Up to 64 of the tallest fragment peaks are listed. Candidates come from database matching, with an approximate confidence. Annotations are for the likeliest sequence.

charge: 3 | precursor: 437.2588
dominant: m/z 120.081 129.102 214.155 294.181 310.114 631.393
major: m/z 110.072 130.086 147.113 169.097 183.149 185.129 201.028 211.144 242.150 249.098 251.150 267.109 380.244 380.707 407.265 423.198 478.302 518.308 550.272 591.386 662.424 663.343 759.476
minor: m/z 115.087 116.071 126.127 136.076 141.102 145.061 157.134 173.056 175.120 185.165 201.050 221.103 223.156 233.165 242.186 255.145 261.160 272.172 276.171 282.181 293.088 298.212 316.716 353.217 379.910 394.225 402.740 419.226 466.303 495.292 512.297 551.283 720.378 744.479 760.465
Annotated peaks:
m/z 147.113: y1
m/z 294.181: y2
m/z 407.265: y3
m/z 478.302: y4
m/z 591.386: y5
m/z 662.424: y6
m/z 759.476: y7
m/z 380.244: y7(2+)
m/z 379.910: y10(3+)
m/z 173.056: b1
m/z 310.114: b2
m/z 423.198: b3
m/z 129.102: y1-H2O
m/z 130.086: y1-NH3
m/z 276.171: y2-H2O
m/z 145.061: a1
m/z 282.181: int PAI
m/z 298.212: int IAL
m/z 353.217: int PAIA
m/z 466.303: int PAIAL
m/z 110.072: imm H
m/z 120.081: imm F
Call: (carb)-EHLKPAIALFK
ID confidence: likely, 80%
Alternative assignments: none of these - long shot, 20%

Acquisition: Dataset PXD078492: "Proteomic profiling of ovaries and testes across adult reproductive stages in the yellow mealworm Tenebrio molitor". This one is from Tenebrio molitor. Sample details: material: ovary; time: 1 days post-eclosion. Proteins were digested with trypsin. Recorded with HCD fragmentation (instrument: Q Exactive HF).